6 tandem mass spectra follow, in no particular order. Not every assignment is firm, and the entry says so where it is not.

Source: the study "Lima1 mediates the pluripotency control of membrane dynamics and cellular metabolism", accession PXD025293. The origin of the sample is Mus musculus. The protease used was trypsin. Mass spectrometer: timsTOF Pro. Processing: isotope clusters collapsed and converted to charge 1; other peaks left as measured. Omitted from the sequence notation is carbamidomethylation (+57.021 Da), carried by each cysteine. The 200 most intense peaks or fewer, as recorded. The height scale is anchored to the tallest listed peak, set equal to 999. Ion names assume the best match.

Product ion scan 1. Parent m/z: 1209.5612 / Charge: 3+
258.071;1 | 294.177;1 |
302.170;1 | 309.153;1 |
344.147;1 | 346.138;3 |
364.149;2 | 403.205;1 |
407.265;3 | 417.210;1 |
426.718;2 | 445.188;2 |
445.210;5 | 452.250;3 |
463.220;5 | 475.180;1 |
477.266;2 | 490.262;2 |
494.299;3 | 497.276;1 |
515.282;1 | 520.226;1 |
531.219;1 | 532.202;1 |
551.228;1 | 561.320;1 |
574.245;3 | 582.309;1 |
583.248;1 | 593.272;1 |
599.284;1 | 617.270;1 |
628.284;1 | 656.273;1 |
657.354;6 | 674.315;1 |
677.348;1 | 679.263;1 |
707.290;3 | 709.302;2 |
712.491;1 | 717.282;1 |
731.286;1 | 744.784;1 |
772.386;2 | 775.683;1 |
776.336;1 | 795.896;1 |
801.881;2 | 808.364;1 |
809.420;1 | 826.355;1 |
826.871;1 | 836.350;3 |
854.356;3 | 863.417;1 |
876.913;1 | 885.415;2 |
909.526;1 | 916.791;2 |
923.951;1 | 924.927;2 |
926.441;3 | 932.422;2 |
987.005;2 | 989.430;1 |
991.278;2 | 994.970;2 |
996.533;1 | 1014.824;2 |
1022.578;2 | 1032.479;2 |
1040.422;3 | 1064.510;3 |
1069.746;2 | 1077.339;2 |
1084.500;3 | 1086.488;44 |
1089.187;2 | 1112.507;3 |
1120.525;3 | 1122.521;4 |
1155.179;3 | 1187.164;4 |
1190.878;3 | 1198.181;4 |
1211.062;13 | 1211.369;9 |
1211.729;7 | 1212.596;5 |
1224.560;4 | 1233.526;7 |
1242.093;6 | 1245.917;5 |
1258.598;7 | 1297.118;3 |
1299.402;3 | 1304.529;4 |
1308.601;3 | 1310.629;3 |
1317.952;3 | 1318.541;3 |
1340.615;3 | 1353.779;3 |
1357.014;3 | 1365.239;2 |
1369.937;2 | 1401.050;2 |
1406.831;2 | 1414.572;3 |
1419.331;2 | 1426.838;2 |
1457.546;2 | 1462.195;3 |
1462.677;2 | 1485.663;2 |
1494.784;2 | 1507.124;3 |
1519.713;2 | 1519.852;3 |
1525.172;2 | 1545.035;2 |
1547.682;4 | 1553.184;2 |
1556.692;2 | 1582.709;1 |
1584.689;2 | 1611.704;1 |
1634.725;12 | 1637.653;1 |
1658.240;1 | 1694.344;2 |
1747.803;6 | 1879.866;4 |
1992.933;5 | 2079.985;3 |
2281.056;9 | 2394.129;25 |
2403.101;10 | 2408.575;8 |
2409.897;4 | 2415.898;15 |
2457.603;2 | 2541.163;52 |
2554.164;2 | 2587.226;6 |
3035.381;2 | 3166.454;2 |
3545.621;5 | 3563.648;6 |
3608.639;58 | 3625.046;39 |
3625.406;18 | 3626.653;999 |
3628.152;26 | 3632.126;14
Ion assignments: 294.177 (y2), 346.138 (b3-H2O), 364.149 (b3), 407.265 (y3), 445.210 (b4-H2O), 463.220 (b4), 477.266 (y4-NH3), 494.299 (y4), 574.245 (b5-H2O), 617.270 (y10++), 657.354 (y5), 707.290 (b6), 772.386 (y6), 836.350 (b7-H2O), 854.356 (b7), 932.422 (y7), 989.430 (y8), 994.970 (y17++), 1040.422 (b8), 1086.488 (y9), 1120.525 (y19++), 1224.560 (b10), 1233.526 (y10), 1258.598 (y21++), 1310.629 (b22-H2O++), 1485.663 (b25++), 1547.682 (y13), 1582.709 (y26++), 1634.725 (y14), 1658.240 (b28-H2O++), 1747.803 (y15), 1879.866 (b15), 1992.933 (b16), 2079.985 (b17), 2281.056 (b19), 2394.129 (b20), 2403.101 (y20), 2541.163 (b21), 2587.226 (y22), 3035.381 (y25), 3626.653 (parent)
Suggested sequence: FDTVEDFWALYNHIQLSSNLM[+15.9949]PGCDYSLFK [60%] or none of these [40%]

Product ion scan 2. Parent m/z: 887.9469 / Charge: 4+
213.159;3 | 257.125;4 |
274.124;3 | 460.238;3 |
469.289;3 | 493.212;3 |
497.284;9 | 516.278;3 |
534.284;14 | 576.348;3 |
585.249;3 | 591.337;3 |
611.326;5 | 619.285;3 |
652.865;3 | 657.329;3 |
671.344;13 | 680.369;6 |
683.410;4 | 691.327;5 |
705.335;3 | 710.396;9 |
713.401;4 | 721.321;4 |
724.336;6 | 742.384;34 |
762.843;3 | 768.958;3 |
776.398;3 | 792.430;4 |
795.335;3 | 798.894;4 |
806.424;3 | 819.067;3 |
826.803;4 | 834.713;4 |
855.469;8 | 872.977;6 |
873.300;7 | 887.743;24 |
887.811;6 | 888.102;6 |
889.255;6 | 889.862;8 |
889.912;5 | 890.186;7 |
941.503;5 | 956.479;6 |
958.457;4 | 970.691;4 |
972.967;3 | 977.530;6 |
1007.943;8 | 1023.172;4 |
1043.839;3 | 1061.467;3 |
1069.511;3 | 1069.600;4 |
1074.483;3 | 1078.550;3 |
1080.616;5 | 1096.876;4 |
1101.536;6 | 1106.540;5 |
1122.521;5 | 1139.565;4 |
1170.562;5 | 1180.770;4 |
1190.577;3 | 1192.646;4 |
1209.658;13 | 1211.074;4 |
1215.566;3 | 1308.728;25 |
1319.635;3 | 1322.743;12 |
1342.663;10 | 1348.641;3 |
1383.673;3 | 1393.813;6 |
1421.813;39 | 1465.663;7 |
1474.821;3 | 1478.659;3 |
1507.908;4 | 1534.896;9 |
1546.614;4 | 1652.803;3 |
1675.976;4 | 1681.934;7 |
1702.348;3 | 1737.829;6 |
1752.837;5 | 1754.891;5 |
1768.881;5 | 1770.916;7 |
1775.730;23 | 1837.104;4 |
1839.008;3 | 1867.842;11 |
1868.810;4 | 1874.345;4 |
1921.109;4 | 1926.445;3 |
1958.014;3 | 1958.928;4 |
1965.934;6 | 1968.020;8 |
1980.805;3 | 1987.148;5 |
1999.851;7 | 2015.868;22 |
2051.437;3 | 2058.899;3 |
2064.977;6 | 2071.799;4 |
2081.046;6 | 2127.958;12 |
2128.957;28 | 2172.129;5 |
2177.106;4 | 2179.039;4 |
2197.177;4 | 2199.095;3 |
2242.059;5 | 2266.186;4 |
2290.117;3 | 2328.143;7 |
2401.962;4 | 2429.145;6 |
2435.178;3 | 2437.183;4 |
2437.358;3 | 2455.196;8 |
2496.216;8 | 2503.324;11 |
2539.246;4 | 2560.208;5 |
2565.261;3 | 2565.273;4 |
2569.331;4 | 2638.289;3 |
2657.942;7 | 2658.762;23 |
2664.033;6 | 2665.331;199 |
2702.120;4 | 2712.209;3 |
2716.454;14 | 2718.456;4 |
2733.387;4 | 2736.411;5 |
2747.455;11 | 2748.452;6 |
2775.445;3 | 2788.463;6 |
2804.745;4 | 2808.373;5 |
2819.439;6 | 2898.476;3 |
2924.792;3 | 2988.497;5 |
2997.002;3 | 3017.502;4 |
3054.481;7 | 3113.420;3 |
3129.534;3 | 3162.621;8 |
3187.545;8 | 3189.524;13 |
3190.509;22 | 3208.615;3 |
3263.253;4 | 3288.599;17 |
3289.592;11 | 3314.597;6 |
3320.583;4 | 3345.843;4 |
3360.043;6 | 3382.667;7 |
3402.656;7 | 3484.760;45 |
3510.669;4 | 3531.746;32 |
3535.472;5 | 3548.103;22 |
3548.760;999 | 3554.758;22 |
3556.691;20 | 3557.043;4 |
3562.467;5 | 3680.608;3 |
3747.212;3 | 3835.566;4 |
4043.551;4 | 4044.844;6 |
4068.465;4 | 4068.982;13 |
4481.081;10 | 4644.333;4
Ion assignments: 469.289 (a4), 497.284 (b4), 516.278 (y5-H2O), 534.284 (y5), 611.326 (b5), 671.344 (y6), 710.396 (b6), 724.336 (y13-H2O++), 742.384 (y7), 855.469 (y8), 1007.943 (y17++), 1043.839 (b26+++), 1080.616 (b9), 1096.876 (y28+++), 1170.562 (y20++), 1192.646 (b10-NH3), 1209.658 (b10), 1215.566 (y11), 1308.728 (b11), 1393.813 (a12), 1421.813 (b12), 1465.663 (y13), 1534.896 (b13), 1681.934 (b14), 1867.842 (y16), 2127.958 (y18), 2128.957 (y18 isotope), 2565.261 (b21), 2988.497 (y26-CH4SO), 3129.534 (b26), 3189.524 (y27), 3190.509 (y27 isotope), 3288.599 (y28), 3289.592 (y28 isotope), 3402.656 (b29), 3548.760 (parent)
Suggested sequence: FLVHNVKELEVLLM[+15.9949]CNKSYCAEIAHNVSSK [90%]
Bonds covered: 20 of 29
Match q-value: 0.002
From protein: Large ribosomal subunit protein eL32 (Rpl32, P62911)
Protein's organism: Mus musculus
Stretches of unproven order: F1-L2, K7-L9, C15-K17, S18-Y19, C20-A21, V27-S29

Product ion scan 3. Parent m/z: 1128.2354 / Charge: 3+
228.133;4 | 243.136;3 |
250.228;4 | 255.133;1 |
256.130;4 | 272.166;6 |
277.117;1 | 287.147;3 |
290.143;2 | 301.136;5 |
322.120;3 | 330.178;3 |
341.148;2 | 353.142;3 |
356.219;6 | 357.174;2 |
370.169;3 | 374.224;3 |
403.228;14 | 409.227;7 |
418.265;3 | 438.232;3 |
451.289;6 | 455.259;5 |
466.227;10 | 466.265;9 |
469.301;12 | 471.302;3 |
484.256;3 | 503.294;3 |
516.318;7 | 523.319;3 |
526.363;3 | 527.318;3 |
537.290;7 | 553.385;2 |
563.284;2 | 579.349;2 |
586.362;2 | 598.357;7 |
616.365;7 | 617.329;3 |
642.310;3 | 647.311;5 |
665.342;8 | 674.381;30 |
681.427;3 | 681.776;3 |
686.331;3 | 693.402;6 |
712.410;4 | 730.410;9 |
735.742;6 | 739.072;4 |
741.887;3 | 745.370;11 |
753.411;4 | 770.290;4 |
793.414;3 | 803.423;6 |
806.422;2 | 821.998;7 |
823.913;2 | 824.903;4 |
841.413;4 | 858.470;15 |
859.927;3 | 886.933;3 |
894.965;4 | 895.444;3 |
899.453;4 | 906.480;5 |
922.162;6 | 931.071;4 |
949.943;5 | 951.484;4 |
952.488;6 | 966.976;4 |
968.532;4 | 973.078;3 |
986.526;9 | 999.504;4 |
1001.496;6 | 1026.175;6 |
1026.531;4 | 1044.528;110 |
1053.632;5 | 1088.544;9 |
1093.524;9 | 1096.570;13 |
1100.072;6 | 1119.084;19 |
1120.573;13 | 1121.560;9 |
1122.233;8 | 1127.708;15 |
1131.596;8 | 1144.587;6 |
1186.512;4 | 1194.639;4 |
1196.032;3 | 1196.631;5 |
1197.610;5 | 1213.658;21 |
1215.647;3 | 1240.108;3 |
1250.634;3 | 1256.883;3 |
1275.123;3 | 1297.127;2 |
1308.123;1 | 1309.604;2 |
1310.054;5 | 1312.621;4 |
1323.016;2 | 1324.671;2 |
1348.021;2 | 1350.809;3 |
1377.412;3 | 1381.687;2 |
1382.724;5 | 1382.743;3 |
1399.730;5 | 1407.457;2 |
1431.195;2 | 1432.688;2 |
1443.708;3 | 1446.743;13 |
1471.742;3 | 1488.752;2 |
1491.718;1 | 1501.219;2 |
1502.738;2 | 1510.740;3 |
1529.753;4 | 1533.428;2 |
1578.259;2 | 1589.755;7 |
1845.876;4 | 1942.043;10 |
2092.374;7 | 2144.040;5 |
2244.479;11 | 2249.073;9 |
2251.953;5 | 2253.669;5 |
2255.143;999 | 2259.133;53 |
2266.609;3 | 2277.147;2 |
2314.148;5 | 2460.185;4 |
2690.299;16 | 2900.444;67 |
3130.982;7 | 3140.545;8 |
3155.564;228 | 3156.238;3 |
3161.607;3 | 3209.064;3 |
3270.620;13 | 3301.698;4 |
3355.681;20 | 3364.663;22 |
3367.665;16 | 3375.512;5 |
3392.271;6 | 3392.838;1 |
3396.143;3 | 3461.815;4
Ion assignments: 228.133 (b2), 409.227 (y3), 466.227 (b5-NH3), 537.290 (y4), 563.284 (b6-NH3), 665.342 (y5), 693.402 (b7), 741.887 (b15-H2O++), 793.414 (y6), 906.480 (y7), 1001.496 (b20++), 1122.233 (parent-H2O+++), 1197.610 (y9), 1297.127 (y23++), 1529.753 (y28++), 1578.259 (y29++), 2314.148 (b23), 2460.185 (b24-NH3), 2690.299 (y24), 2900.444 (y26), 3155.564 (y29)
Suggested sequence: LNPGTPLPSALHACASGEEVLAQYLQQQHPR [60%] or none of these [40%]

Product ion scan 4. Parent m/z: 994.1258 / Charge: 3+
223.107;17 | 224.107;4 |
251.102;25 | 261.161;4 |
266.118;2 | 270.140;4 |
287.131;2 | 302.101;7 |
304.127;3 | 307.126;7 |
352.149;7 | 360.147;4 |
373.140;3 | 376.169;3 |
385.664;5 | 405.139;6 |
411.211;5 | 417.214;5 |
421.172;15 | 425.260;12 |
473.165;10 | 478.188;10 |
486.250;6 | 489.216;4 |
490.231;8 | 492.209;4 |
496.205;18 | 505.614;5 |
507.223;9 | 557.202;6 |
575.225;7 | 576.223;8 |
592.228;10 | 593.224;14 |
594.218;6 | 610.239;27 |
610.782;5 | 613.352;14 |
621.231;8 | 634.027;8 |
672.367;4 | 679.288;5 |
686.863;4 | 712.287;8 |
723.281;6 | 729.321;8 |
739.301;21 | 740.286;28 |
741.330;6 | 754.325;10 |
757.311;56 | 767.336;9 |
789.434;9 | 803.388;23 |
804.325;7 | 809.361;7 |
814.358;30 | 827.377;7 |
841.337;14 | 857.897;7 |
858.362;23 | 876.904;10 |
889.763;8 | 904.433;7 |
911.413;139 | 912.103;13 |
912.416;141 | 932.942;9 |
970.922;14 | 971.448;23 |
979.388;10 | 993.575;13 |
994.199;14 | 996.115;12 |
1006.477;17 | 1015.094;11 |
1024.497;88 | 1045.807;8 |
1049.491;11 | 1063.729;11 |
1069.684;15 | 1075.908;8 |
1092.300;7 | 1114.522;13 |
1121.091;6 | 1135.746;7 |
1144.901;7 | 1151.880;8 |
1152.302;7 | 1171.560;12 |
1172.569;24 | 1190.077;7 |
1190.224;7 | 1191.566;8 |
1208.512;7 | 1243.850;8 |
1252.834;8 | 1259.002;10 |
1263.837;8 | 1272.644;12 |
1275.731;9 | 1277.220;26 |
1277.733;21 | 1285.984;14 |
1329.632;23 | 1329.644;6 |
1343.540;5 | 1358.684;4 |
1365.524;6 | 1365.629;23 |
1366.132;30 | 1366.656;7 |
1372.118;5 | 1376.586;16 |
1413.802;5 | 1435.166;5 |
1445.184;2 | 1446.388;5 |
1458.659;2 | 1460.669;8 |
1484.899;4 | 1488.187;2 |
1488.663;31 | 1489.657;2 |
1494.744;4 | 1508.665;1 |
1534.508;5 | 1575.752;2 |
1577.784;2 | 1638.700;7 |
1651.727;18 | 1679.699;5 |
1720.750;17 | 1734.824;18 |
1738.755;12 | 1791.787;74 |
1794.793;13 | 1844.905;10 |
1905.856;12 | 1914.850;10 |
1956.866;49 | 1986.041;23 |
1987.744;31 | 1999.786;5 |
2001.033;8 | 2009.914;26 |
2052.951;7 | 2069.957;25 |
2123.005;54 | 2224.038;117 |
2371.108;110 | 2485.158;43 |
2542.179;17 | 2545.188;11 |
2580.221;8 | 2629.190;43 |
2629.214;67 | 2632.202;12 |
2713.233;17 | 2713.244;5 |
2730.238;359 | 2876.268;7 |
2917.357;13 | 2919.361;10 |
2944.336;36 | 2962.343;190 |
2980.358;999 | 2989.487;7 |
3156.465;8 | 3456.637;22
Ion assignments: 223.107 (a2), 251.102 (b2), 261.161 (internal-FL), 352.149 (b3), 360.147 (internal-TSGN), 421.172 (b4-H2O), 425.260 (y3), 478.188 (b5-H2O), 490.231 (internal-TLM[+15.9949]Q), 496.205 (b5), 592.228 (b6-H2O), 593.224 (b6-NH3), 610.239 (b6), 729.321 (a7), 739.301 (b7-H2O), 740.286 (b7-NH3), 757.311 (b7), 803.388 (y14++), 814.358 (y7), 841.337 (b8-NH3), 858.362 (b8), 911.413 (y8), 912.416 (y8 isotope), 971.448 (b9), 1006.477 (y9-H2O), 1024.497 (y9), 1171.560 (y10), 1329.632 (y12), 1365.629 (y24++), 1366.132 (y24++ isotope), 1460.669 (a13), 1488.663 (b13), 1489.657 (b13 isotope), 1651.727 (b14), 1720.750 (b15-H2O), 1734.824 (y15), 1738.755 (b15), 1791.787 (b16-H2O), 1956.866 (b17), 2009.914 (y17), 2069.957 (b18), 2123.005 (y18), 2224.038 (b20), 2371.108 (y20), 2485.158 (y21), 2542.179 (y22), 2629.214 (y23), 2713.233 (y24-NH3), 2730.238 (y24), 2876.268 (y25-NH3), 2980.358 (parent)
Suggested sequence: SYTSGNFTLM[+15.9949]QEIYSAFLPGGCDHLR [99%]
Bonds covered: 19 of 25
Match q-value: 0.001
From protein: Gem-associated protein 5 (Gemin5, Q8BX17)
Protein's organism: Mus musculus
Stretches of unproven order: S1-Y2, M10-Q11, G21-D23, H24-R26

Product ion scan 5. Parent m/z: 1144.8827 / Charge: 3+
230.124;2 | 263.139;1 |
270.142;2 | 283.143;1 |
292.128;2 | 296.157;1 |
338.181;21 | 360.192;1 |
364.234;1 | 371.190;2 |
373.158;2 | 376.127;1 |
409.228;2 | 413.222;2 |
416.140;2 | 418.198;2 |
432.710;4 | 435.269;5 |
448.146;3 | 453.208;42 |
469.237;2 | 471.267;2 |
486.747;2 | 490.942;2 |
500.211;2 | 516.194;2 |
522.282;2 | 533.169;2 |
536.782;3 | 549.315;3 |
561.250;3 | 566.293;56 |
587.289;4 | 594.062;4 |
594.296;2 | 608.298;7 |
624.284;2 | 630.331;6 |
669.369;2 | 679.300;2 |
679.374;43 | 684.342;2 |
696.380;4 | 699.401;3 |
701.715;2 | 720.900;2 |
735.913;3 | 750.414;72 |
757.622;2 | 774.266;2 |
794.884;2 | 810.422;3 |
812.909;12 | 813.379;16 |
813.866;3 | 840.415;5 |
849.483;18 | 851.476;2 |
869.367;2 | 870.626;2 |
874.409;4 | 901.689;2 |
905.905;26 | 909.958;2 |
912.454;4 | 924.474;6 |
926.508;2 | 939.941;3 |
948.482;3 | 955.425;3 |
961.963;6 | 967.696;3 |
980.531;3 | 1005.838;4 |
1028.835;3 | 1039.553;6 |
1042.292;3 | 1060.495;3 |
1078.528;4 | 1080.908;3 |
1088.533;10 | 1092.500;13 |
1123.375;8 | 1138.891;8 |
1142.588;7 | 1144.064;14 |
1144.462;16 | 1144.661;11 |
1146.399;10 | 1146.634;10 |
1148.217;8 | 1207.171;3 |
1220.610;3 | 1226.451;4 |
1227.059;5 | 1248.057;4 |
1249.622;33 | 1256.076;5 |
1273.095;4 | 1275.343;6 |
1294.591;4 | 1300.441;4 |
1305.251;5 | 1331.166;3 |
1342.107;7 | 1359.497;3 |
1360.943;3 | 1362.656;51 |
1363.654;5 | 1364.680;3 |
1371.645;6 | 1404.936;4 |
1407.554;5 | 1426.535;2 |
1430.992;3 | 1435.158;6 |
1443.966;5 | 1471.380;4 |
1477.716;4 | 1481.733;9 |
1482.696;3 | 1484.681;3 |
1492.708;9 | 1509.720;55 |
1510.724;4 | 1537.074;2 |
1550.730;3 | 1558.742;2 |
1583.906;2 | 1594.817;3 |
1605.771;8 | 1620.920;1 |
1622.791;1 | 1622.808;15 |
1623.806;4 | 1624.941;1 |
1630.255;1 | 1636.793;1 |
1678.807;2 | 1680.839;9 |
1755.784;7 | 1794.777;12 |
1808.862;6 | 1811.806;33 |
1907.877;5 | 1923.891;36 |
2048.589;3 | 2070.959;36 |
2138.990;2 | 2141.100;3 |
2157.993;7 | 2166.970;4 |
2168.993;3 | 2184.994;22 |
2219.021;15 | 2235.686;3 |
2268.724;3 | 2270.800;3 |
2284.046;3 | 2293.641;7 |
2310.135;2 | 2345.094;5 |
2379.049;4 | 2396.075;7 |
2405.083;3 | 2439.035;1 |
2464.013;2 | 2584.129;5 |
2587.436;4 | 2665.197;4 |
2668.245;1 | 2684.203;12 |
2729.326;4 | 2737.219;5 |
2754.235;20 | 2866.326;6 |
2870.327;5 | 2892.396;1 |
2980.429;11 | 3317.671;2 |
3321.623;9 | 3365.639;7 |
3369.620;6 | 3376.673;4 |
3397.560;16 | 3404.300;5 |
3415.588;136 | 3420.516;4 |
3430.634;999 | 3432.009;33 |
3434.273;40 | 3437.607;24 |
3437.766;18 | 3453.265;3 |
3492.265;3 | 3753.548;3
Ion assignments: 338.181 (y2), 364.234 (b3), 376.127 (internal-NM[+15.9949]N), 435.269 (b4), 448.146 (internal-GENM[+15.9949]), 453.208 (y3), 549.315 (b5), 566.293 (y4), 608.298 (b10++), 679.374 (y5), 696.380 (b6), 750.414 (y6), 810.422 (b7), 840.415 (b14++), 849.483 (y7), 905.905 (y16++), 924.474 (b8), 961.963 (b16++), 980.531 (y8), 1092.500 (b18++), 1227.059 (b21++), 1249.622 (y11), 1342.107 (b23++), 1362.656 (b11), 1363.654 (b11 isotope), 1481.733 (a12), 1492.708 (b12-NH3), 1509.720 (b12), 1510.724 (b12 isotope), 1594.817 (a13), 1605.771 (b13-NH3), 1622.808 (b13), 1623.806 (b13 isotope), 1808.862 (b15), 1923.891 (y17), 2070.959 (y18), 2166.970 (b18-NH3), 2379.049 (b20-NH3), 2396.075 (b20), 2584.129 (b22), 2665.197 (b23-H2O), 2737.219 (y23), 2754.235 (b24), 2980.429 (b26)
Suggested sequence: HILANFNNYQFFIGENM[+15.9949]NPDGMVALLDYR [90%]
Bonds covered: 22 of 28
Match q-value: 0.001
From protein: Translationally-controlled tumor protein (Tpt1, P63028)
Protein's organism: Mus musculus
Stretches of unproven order: H1-L3, Y9-Q10, M17-N18, P19-D20, Y28-R29

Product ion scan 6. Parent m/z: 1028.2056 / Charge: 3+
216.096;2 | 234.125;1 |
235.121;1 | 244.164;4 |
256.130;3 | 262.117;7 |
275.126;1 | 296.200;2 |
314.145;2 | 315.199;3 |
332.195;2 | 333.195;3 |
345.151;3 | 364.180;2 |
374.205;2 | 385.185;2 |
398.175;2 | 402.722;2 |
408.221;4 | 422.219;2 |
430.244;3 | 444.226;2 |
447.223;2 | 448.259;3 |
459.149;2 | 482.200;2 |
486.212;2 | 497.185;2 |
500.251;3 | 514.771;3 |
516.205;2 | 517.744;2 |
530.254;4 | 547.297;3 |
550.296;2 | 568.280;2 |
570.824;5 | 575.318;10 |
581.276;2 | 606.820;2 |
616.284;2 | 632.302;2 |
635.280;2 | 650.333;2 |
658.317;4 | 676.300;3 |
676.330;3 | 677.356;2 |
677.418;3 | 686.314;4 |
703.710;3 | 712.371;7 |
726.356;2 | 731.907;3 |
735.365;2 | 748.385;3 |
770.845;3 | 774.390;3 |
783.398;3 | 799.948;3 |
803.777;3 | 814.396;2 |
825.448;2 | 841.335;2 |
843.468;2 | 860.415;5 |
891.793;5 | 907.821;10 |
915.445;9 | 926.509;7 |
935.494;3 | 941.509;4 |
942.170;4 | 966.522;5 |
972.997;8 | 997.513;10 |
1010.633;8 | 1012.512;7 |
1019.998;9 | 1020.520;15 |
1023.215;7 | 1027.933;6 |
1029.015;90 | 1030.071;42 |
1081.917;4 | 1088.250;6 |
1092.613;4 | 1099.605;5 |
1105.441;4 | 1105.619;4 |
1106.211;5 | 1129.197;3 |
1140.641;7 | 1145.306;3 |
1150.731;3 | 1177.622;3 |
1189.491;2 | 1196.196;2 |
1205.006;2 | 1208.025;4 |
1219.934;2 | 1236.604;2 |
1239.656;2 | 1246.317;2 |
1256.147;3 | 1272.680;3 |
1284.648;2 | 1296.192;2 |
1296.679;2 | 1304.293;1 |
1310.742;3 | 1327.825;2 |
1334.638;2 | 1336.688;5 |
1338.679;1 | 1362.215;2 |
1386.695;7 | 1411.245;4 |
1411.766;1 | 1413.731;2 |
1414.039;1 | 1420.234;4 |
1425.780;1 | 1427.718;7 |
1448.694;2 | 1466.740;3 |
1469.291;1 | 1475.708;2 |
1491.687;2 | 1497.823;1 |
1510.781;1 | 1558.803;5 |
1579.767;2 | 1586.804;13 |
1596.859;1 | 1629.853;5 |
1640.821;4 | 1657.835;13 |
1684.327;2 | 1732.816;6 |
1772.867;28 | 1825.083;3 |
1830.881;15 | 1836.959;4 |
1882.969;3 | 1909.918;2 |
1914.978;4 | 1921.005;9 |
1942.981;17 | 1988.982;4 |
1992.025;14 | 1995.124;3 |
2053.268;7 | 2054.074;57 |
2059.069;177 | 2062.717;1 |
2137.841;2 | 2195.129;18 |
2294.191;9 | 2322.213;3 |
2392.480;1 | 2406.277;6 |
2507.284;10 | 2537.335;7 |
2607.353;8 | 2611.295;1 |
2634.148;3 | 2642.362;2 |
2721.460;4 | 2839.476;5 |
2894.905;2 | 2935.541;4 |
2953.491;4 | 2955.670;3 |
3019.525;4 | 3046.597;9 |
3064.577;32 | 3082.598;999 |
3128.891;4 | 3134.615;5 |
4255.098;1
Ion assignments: 234.125 (a2), 244.164 (y2), 262.117 (b2), 315.199 (y3), 345.151 (b3-H2O), 530.254 (b5-NH3), 570.824 (y10++), 575.318 (y5), 650.333 (b11++), 658.317 (b6-H2O), 676.330 (b6), 712.371 (y6), 735.365 (b13-H2O++), 915.445 (b17++), 926.509 (y8), 1140.641 (y10), 1310.742 (y12), 1386.695 (b12), 1411.245 (y26++), 1420.234 (b26++), 1425.780 (y13), 1558.803 (a14), 1586.804 (b14), 1629.853 (a15), 1640.821 (b15-NH3), 1657.835 (b15), 1772.867 (b16), 1914.978 (a18), 1921.005 (y18), 1942.981 (b18), 2195.129 (y20), 2294.191 (y21), 2607.353 (y24), 2935.541 (y27), 3082.598 (parent)
Suggested sequence: FNTLAELVHHHSTVADGLITTLHYPAPK [60%] or none of these [40%]